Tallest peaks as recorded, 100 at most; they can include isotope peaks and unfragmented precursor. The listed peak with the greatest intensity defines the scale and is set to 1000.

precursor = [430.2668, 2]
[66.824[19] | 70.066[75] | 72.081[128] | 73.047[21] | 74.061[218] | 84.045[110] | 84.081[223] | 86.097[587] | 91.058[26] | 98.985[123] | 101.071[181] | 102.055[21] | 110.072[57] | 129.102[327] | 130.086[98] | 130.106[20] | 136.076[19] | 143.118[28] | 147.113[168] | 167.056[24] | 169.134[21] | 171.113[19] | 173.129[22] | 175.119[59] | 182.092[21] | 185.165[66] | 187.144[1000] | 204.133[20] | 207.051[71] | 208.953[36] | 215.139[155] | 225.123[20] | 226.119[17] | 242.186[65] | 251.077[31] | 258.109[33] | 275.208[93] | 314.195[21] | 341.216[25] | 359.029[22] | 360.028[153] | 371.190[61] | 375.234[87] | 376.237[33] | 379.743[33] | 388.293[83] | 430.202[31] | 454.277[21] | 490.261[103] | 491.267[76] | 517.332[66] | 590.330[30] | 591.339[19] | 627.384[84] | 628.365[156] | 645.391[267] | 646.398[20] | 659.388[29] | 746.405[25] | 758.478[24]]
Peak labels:
147.113 y1 +K
275.208 y2 +K
388.293 y3 +L
517.332 y4 +E
645.391 y5 +Q
758.478 y6 +L
379.743 y6++
215.139 b2 +TL
129.102 y1-H2O
130.086 y1-NH3
627.384 y5-H2O
628.365 y5-NH3
314.195 y5-H2O++
74.061 a1
187.144 a2
242.186 int LK
258.109 int QE
371.190 int LQE
84.045 immonium E-H2O
84.081 immonium K-NH3
86.097 immonium L/I
101.071 immonium Q
102.055 immonium E
130.106 y1-H2O isotope
646.398 y5 isotope
Candidate: TLQELKK (confidence 0.99)
Chemical formula: C38H70N10O12
Precursor error: +1.8 ppm
Backbone bonds with an ion: 6 of 6
Observed mass: 858.519 Da
Residues the ladder does not order: none

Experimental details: Peptides were generated by digestion with trypsin. Data were collected on Q Exactive Plus.